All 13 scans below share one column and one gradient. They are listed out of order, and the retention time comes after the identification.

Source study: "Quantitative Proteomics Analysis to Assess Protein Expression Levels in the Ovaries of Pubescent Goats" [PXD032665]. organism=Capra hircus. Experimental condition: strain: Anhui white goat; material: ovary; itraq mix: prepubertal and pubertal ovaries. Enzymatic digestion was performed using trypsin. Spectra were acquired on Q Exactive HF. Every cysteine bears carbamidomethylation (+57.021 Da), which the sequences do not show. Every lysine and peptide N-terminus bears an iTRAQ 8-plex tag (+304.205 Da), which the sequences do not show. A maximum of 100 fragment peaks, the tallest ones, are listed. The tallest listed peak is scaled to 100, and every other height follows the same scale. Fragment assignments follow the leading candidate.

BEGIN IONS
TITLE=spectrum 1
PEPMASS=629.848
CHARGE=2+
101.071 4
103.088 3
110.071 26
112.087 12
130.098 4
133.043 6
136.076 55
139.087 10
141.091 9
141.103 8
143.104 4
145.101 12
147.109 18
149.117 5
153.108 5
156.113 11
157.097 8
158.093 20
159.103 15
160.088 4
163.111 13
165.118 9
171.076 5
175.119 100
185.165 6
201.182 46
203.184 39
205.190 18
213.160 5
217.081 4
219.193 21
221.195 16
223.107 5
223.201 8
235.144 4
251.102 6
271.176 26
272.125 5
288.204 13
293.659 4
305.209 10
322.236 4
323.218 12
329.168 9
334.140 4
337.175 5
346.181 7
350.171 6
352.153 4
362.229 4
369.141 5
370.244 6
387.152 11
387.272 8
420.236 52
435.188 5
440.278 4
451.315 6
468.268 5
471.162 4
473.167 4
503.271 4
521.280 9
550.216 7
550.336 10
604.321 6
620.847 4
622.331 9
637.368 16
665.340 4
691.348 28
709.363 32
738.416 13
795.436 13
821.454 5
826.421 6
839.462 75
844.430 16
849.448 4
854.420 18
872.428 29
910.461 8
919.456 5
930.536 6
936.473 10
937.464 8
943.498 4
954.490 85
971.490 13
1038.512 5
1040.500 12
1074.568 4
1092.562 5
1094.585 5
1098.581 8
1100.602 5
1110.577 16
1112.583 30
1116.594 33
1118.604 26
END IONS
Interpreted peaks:
175.119: y(1) +R
288.204: y(2) +L
387.272: y(3) +V
550.336: y(4) +Y
637.368: y(5) +S
738.416: y(6) +T
839.462: y(7) +T
420.236: b(1) +D
521.280: b(2) +T
622.331: b(3) +T
709.363: b(4) +S
872.428: b(5) +Y
971.490: b(6) +V
158.093: y(1)-NH3
271.176: y(2)-NH3
370.244: y(3)-NH3
821.454: y(7)-H2O
503.271: b(2)-H2O
604.321: b(3)-H2O
691.348: b(4)-H2O
854.420: b(5)-H2O
943.498: a(6)
620.847: precursor-H2O^2+
185.165: int VL-CO
213.160: int VL
223.107: int SY-CO
251.102: int SY
334.140: int TSY-H2O
350.171: int SYV
352.153: int TSY
112.087: immonium R-NH3
136.076: immonium Y
Call: DTTSYVLR (near certain, 99%)
RT: 31.6 min

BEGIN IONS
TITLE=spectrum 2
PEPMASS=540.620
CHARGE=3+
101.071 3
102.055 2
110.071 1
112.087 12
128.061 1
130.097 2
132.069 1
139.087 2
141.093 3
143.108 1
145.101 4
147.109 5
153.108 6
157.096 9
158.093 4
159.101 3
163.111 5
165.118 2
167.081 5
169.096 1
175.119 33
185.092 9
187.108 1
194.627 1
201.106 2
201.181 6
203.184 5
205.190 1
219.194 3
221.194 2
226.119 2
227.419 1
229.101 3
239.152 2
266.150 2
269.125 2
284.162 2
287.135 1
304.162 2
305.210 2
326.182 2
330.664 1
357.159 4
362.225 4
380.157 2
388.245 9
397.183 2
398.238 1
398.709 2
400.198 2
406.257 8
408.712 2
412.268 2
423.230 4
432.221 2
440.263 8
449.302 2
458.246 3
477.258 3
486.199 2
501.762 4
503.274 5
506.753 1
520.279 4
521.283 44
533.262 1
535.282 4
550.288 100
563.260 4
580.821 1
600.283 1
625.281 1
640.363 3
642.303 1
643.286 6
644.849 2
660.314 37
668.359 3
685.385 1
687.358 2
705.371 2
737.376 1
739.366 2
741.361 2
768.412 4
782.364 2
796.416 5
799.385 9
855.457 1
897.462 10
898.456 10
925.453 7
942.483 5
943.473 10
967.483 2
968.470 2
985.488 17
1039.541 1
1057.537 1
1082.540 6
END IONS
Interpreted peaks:
175.119: y(1) +R
304.162: y(2) +E
432.221: y(3) +Q
563.260: y(4) +M
660.314: y(5) +P
330.664: y(5)^2+
408.712: y(6)^2+ +R
458.246: y(7)^2+ +V
501.762: y(8)^2+ +S
550.288: y(9)^2+ +P
406.257: b(1) +T
521.283: b(2) +D
705.371: b(4) +PS
158.093: y(1)-NH3
287.135: y(2)-NH3
642.303: y(5)-H2O
643.286: y(5)-NH3
799.385: y(6)-NH3
400.198: y(6)-NH3^2+
898.456: y(7)-NH3
985.488: y(8)-NH3
1082.540: y(9)-NH3
503.274: b(2)-H2O
687.358: b(4)-H2O
157.096: int PS-CO
167.081: int PS-H2O
169.096: int SV-H2O
185.092: int PS
187.108: int SV
201.106: int PM-CO
229.101: int PM
266.150: int PSV-H2O
284.162: int PSV
357.159: int PMQ
440.263: int PSVR
486.199: int PMQE
668.359: int PSVRPM
101.071: immonium Q
102.055: immonium E
112.087: immonium R-NH3
305.210: intact tag
Call: TDPSVRPMQER (near certain, 99%)
RT: 23.3 min

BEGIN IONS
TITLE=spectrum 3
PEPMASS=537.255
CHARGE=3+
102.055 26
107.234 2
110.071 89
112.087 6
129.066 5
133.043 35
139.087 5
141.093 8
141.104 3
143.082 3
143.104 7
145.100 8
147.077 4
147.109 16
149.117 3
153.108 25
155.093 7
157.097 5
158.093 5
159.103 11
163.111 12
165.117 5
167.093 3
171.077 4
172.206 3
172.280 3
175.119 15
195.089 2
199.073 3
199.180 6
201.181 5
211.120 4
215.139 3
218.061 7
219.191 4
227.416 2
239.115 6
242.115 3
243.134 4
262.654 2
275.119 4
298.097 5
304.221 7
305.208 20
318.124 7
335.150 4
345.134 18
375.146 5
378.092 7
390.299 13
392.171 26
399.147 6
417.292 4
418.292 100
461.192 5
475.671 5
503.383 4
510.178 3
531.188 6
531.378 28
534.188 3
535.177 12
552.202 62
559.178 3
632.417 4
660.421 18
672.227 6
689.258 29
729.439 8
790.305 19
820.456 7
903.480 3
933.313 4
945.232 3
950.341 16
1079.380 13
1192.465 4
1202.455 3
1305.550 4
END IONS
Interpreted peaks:
175.119: y(1) +R
335.150: y(2) +C
392.171: y(3) +G
552.202: y(4) +C
689.258: y(5) +H
345.134: y(5)^2+
790.305: y(6) +T
950.341: y(7) +C
475.671: y(7)^2+
1079.380: y(8) +E
1192.465: y(9) +I
418.292: b(1) +I
531.378: b(2) +I
660.421: b(3) +E
820.456: b(4) +C
158.093: y(1)-NH3
318.124: y(2)-NH3
375.146: y(3)-NH3
534.188: y(4)-H2O
535.177: y(4)-NH3
672.227: y(5)-NH3
933.313: y(7)-NH3
531.188: y(8)-H2O^2+
903.480: b(5)-H2O
390.299: a(1)
503.383: a(2)
632.417: a(3)
211.120: int TH-CO
215.139: int IE-CO
218.061: int CG
239.115: int TH
243.134: int IE
298.097: int HC
378.092: int CGC
399.147: int CTH
559.178: int CTHC
102.055: immonium E
110.071: immonium H
112.087: immonium R-NH3
133.043: immonium C(cam)
Call: IIECTHCGCR (near certain, 99%)
RT: 26.3 min

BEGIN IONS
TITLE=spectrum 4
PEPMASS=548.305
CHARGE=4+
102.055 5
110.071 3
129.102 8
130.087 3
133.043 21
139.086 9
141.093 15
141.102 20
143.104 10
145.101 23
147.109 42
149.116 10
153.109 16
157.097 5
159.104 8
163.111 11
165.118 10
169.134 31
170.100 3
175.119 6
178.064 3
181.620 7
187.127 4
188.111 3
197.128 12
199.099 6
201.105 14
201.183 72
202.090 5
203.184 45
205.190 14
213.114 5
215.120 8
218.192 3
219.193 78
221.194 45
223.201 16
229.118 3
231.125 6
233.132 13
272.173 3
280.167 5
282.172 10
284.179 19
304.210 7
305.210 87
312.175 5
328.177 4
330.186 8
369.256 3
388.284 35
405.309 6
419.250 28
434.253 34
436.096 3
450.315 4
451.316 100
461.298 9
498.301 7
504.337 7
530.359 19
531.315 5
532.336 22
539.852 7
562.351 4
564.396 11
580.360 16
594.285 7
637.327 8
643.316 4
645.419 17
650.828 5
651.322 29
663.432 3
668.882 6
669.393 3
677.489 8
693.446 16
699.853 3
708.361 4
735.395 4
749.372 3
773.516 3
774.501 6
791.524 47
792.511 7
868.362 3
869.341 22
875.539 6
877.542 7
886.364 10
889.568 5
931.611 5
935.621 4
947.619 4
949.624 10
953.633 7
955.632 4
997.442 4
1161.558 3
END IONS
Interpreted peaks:
451.316: y(1) +K
580.360: y(2) +E
693.446: y(3) +L
792.511: y(4) +V
889.568: y(5) +P
434.253: b(1) +E
594.285: b(2) +C
869.341: b(4) +CD
651.322: b(5)^2+ +K
699.853: b(6)^2+ +P
749.372: b(7)^2+ +V
562.351: y(2)-H2O
282.172: y(2)-NH3^2+
774.501: y(4)-H2O
102.055: immonium E
133.043: immonium C(cam)
305.210: intact tag
Call: ECCDKPVLEK (near certain, 99%)
RT: 28.9 min

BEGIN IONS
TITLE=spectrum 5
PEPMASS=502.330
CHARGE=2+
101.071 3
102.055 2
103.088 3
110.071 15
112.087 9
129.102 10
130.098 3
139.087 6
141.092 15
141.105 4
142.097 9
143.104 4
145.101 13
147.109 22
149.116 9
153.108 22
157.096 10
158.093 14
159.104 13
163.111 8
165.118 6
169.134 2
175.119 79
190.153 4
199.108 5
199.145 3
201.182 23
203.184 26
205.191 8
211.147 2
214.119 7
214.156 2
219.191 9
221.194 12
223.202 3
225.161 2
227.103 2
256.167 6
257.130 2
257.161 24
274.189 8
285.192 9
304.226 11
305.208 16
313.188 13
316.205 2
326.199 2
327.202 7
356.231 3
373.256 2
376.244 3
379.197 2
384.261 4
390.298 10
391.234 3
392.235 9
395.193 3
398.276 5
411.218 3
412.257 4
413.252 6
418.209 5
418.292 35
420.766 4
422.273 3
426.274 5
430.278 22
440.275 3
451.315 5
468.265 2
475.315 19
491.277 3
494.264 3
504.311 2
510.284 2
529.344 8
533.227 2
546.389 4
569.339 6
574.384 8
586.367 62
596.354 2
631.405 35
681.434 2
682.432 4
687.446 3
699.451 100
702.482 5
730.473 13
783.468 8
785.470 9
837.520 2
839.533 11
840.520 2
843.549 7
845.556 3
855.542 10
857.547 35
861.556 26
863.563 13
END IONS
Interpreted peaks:
175.119: y(1) +R
274.189: y(2) +V
373.256: y(3) +V
430.278: y(4) +G
529.344: y(5) +V
586.367: y(6) +G
418.292: b(1) +I
475.315: b(2) +G
574.384: b(3) +V
631.405: b(4) +G
730.473: b(5) +V
158.093: y(1)-NH3
257.161: y(2)-NH3
356.231: y(3)-NH3
413.252: y(4)-NH3
569.339: y(6)-NH3
390.298: a(1)
546.389: a(3)
702.482: a(5)
214.119: int GVG
256.167: int VGV
313.188: int GVGV
112.087: immonium R-NH3
Call: IGVGVVR (near certain, 99%)
RT: 34.4 min

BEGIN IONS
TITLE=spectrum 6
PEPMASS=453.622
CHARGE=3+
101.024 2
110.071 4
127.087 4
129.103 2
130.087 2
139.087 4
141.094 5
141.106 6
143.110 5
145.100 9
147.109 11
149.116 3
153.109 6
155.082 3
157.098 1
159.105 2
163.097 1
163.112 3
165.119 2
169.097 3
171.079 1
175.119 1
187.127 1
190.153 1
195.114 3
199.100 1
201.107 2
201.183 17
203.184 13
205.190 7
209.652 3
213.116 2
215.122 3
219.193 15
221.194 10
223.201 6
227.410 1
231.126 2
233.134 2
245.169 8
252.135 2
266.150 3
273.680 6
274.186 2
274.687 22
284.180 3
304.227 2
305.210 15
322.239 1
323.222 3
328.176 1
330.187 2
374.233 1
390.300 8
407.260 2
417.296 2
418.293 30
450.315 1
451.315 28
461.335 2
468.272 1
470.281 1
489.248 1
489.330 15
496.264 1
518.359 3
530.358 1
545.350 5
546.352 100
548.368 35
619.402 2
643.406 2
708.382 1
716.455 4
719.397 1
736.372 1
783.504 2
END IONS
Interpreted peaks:
451.315: y(1) +K
548.368: y(2) +P
274.687: y(2)^2+
619.402: y(3) +A
716.455: y(4) +P
407.260: y(5)^2+ +P
418.293: b(1) +L
489.330: b(2) +A
546.352: b(3) +G
643.406: b(4) +P
530.358: y(2)-H2O
390.300: a(1)
461.335: a(2)
518.359: a(3)
127.087: int GP-CO
155.082: int GP
169.097: int PA
266.150: int PPA
305.210: intact tag
Call: LAGPPAPK (near certain, 99%)
RT: 30.9 min

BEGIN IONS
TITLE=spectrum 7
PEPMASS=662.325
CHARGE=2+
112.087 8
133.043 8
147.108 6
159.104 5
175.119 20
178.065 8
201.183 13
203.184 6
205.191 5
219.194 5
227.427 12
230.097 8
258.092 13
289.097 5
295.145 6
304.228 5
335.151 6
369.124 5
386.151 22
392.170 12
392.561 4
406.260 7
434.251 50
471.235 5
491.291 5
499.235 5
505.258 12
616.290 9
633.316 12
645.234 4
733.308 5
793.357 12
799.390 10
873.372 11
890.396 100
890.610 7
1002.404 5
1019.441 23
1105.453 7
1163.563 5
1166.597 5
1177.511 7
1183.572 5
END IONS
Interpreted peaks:
175.119: y(1) +R
335.151: y(2) +C
392.170: y(3) +G
505.258: y(4) +L
633.316: y(5) +Q
793.357: y(6) +C
890.396: y(7) +P
434.251: b(1) +E
616.290: y(5)-NH3
873.372: y(7)-NH3
406.260: a(1)
230.097: int PC-CO
258.092: int PC
289.097: int CQ
386.151: int PCQ
499.235: int PCQL
112.087: immonium R-NH3
133.043: immonium C(cam)
Call: EPCQLGCR (near certain, 99%)
RT: 24.6 min

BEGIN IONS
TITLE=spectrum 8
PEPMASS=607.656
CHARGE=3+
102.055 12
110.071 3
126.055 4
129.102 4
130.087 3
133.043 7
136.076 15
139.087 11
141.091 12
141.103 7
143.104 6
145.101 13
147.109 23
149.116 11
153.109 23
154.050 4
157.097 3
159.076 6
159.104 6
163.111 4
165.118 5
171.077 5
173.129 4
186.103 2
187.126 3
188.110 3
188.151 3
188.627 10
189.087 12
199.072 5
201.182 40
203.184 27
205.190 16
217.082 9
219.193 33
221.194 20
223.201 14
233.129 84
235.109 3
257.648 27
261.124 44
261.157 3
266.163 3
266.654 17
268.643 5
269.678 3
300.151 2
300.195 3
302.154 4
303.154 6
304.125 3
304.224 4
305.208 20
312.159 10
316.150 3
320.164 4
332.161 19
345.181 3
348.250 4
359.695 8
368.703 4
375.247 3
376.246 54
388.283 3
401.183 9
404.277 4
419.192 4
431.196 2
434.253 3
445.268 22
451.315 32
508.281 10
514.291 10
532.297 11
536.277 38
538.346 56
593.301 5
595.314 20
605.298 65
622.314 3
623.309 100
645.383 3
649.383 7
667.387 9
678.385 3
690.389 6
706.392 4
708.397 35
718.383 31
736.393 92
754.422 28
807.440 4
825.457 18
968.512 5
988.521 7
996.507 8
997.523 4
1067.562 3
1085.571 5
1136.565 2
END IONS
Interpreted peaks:
451.315: y(1) +K
538.346: y(2) +S
269.678: y(2)^2+
667.387: y(3) +E
754.422: y(4) +S
825.457: y(5) +A
988.521: y(6) +Y
1085.571: y(7) +P
376.246: b(1) +A
536.277: b(2) +C
623.309: b(3) +S
736.393: b(4) +L
996.507: b(6) +PY
649.383: y(3)-H2O
807.440: y(5)-H2O
605.298: b(3)-H2O
718.383: b(4)-H2O
1136.565: b(8)-H2O
348.250: a(1)
508.281: a(2)
595.314: a(3)
708.397: a(4)
968.512: a(6)
159.076: int AS
189.087: int SE-CO
199.072: int SE-H2O
217.082: int SE
233.129: int PY-CO
261.124: int PY
332.161: int PYA
419.192: int PYAS
102.055: immonium E
133.043: immonium C(cam)
136.076: immonium Y
305.208: intact tag
Call: ACSLPYASESK (near certain, 99%)
RT: 32.5 min

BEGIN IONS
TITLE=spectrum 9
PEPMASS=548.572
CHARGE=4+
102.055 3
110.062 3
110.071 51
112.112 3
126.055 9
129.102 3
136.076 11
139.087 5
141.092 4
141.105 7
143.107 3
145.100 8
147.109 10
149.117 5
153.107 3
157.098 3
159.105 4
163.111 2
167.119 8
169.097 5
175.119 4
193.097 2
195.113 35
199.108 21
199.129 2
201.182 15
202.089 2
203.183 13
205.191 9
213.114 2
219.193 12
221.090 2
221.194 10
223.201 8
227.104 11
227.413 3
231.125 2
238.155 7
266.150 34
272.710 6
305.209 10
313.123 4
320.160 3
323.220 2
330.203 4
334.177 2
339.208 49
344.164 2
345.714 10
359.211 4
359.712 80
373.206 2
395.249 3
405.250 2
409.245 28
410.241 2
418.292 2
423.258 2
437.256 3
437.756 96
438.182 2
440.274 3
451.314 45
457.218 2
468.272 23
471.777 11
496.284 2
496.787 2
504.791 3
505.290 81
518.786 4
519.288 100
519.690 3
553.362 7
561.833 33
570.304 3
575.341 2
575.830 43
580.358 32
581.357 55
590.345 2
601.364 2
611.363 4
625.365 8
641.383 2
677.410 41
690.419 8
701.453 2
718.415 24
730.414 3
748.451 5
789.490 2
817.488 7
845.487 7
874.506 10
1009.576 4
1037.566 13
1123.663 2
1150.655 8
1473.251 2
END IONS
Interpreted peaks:
451.314: y(1) +K
580.358: y(2) +E
677.410: y(3) +P
339.208: y(3)^2+
748.451: y(4) +A
423.258: y(5)^2+ +P
471.777: y(6)^2+ +P
575.341: y(13)^3+
468.272: b(1) +Y
581.357: b(2) +L
718.415: b(3) +H
359.712: b(3)^2+
817.488: b(4) +V
409.245: b(4)^2+
874.506: b(5) +G
437.756: b(5)^2+
1037.566: b(6) +Y
519.288: b(6)^2+
1150.655: b(7) +I
575.830: b(7)^2+
625.365: b(8)^2+ +V
330.203: y(3)-H2O^2+
440.274: a(1)
553.362: a(2)
690.419: a(3)
789.490: a(4)
1009.576: a(6)
129.102: int VG-CO
157.098: int VG
167.119: int PP-CO
169.097: int PA
193.097: int GY-CO
195.113: int PP
199.108: int PE-CO
221.090: int GY
227.104: int PE
266.150: int PPA
320.160: int VGY
334.177: int GYI
457.218: int HVGY
102.055: immonium E
110.071: immonium H
136.076: immonium Y
305.209: intact tag
Call: YLHVGYIVPPAPEK (near certain, 99%)
RT: 44.3 min

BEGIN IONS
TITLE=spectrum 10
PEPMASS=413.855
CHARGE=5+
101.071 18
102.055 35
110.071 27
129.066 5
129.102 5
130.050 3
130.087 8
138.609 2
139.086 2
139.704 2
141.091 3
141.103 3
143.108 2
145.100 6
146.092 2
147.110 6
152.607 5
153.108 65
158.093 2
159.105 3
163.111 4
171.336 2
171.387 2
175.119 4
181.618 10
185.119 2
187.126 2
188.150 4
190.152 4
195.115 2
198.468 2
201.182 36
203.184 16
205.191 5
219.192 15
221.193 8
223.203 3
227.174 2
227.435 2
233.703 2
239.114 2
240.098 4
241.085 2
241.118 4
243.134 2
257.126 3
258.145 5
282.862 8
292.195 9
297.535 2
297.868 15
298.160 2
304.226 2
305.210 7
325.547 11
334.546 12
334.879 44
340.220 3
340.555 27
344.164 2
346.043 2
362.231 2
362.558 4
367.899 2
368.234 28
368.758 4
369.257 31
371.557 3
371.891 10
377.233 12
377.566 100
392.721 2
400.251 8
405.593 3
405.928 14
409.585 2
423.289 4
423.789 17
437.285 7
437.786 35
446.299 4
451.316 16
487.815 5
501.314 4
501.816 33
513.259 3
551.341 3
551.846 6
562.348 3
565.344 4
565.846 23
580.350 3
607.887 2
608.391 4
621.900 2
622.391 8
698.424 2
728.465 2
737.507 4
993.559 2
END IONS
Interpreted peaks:
451.316: y(1) +K
737.507: b(1) +K
369.257: b(1)^2+
437.786: b(2)^2+ +H
292.195: b(2)^3+
501.816: b(3)^2+ +Q
334.879: b(3)^3+
565.846: b(4)^2+ +Q
377.566: b(4)^3+
622.391: b(5)^2+ +L
562.348: y(2)-H2O
101.071: immonium Q
102.055: immonium E
110.071: immonium H
305.210: intact tag
Call: KHQQLLEEK (very likely, 95%)
RT: 25.6 min

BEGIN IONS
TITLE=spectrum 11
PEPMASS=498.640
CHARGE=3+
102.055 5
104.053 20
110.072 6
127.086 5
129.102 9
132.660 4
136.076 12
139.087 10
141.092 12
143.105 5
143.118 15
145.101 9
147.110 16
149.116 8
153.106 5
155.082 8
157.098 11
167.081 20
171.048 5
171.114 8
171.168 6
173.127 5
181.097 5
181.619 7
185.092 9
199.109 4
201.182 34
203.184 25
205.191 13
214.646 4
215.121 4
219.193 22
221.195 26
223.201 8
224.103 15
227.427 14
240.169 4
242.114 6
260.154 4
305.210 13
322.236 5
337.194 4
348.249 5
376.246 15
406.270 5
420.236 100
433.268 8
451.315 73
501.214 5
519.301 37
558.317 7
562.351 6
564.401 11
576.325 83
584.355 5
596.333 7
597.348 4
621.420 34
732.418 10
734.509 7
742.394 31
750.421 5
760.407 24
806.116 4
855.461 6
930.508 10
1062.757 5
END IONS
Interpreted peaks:
451.315: y(1) +K
564.401: y(2) +L
621.420: y(3) +G
734.509: y(4) +L
420.236: b(1) +D
519.301: b(2) +V
576.325: b(3) +G
760.407: b(5) +PS
930.508: b(7) +LG
558.317: b(3)-H2O
742.394: b(5)-H2O
732.418: a(5)
127.086: int GP-CO
129.102: int VG-CO
155.082: int GP
157.098: int VG
167.081: int PS-H2O
185.092: int PS
305.210: intact tag
Call: DVGPSLGLK (near certain, 99%)
RT: 37.6 min

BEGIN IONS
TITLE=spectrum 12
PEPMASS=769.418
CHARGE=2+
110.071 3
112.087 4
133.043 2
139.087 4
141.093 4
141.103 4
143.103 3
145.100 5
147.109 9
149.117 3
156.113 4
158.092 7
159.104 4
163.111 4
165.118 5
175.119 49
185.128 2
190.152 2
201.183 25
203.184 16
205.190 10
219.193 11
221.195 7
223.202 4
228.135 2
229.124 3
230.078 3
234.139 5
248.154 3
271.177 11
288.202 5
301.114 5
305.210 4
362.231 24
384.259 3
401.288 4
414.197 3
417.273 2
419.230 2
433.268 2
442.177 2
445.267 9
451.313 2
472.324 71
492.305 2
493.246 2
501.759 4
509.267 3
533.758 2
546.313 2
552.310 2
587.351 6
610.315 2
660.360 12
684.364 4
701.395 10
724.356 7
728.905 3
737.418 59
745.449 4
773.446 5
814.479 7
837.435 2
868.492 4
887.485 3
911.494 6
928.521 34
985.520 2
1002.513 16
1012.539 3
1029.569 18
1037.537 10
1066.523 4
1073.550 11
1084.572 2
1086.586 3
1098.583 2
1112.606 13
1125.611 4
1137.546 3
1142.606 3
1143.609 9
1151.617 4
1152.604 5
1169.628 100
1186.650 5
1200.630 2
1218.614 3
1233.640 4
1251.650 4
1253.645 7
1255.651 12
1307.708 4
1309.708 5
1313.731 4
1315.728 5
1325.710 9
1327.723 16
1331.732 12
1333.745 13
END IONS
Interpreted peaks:
175.119: y(1) +R
288.202: y(2) +L
401.288: y(3) +L
472.324: y(4) +A
587.351: y(5) +D
701.395: y(6) +N
814.479: y(7) +I
928.521: y(8) +N
1029.569: y(9) +T
362.231: b(1) +G
509.267: b(2) +M(+15.99)
610.315: b(3) +T
724.356: b(4) +N
837.435: b(5) +I
1066.523: b(7) +ND
1137.546: b(8) +A
158.092: y(1)-NH3
271.177: y(2)-NH3
384.259: y(3)-NH3
684.364: y(6)-NH3
911.494: y(8)-NH3
1012.539: y(9)-NH3
1112.606: y(10)-CH4SO
660.360: b(4)-CH4SO
773.446: b(5)-CH4SO
887.485: b(6)-CH4SO
1002.513: b(7)-CH4SO
1073.550: b(8)-CH4SO
737.418: precursor-CH4SO^2+
301.114: int NDA
414.197: int INDA
112.087: immonium R-NH3
305.210: intact tag
Call: GM(+15.99)TNINDALLR (near certain, 99%)
RT: 36.7 min

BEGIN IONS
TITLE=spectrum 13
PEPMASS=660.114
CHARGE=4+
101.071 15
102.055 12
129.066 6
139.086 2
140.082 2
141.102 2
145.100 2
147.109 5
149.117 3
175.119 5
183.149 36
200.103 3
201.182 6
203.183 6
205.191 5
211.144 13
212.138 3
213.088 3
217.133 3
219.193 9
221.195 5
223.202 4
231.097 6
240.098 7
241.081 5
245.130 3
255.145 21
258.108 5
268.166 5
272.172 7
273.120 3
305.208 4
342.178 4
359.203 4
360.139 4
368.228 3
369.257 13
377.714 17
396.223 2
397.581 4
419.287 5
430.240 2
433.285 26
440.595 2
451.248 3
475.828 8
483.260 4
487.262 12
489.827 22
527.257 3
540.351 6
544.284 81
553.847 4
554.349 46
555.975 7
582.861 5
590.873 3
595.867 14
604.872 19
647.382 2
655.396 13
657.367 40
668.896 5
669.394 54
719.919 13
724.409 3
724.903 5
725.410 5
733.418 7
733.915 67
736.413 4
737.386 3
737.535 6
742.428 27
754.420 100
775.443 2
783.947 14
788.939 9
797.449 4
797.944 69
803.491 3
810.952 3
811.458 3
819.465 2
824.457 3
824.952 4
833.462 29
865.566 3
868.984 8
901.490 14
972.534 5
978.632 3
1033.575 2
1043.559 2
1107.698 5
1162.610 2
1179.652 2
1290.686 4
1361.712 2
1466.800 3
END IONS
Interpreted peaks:
175.119: y(1) +R
272.172: y(2) +P
359.203: y(3) +S
430.240: y(4) +A
487.262: y(5) +G
544.284: y(6) +G
657.367: y(7) +L
754.420: y(8) +P
377.714: y(8)^2+
901.490: y(9) +F
451.248: y(9)^2+
972.534: y(10) +A
1043.559: y(11) +A
369.257: b(1)^2+ +K
865.566: b(2) +Q
433.285: b(2)^2+
489.827: b(3)^2+ +L
1107.698: b(4) +E
554.349: b(4)^2+
604.872: b(5)^2+ +T
669.394: b(6)^2+ +E
733.915: b(7)^2+ +E
797.944: b(8)^2+ +Q
833.462: b(9)^2+ +A
868.984: b(10)^2+ +A
255.145: y(2)-NH3
342.178: y(3)-NH3
527.257: y(6)-NH3
736.413: y(8)-H2O
737.386: y(8)-NH3
595.867: b(5)-H2O^2+
724.903: b(7)-H2O^2+
725.410: b(7)-NH3^2+
788.939: b(8)-H2O^2+
824.457: b(9)-H2O^2+
824.952: b(9)-NH3^2+
129.066: int GA
183.149: int PL-CO
200.103: int QA
211.144: int PL
213.088: int ET-H2O
217.133: int FP-CO
231.097: int ET
240.098: int EQ-H2O
245.130: int FP
258.108: int EQ
268.166: int PLG
273.120: int GGAS
360.139: int ETE
396.223: int PLGGA
101.071: immonium Q
102.055: immonium E
Call: KQLETEEQAAFPLGGASPR (near certain, 99%)
RT: 39.8 min